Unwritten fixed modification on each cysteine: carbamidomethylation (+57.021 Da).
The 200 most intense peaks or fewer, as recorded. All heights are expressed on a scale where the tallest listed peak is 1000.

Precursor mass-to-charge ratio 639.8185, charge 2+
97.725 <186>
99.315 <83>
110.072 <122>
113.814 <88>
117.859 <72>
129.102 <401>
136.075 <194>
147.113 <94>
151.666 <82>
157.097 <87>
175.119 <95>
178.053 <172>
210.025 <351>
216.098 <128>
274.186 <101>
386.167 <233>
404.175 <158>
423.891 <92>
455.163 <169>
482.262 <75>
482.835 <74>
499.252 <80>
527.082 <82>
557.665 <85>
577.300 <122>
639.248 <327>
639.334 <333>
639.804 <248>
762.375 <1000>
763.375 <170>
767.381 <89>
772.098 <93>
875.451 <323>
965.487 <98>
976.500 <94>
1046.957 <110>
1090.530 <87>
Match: STNTIGQSSEVR (99%)
Calculated monoisotopic mass: 1277.6212 Da; Precursor mass error: +1.0 ppm; Cleavages seen: 7 of 11; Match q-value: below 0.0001; Neutral mass: 1277.622 Da; Residues the ladder does not order: S1-T2, G6-Q7, S8-E10
Interpreted peaks: 175.12 y1+; 274.19 y2+; 577.30 y5+; 762.38 y7+; 875.45 y8+; 976.50 y9+; 1090.53 y10+; 404.18 b4+; 386.17 b4-H2O+; 499.25 b5-H2O+; 216.10 int TN; 763.38 y7+ isotope

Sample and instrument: Origin (species): Arabidopsis thaliana. Protein digestion was performed with trypsin.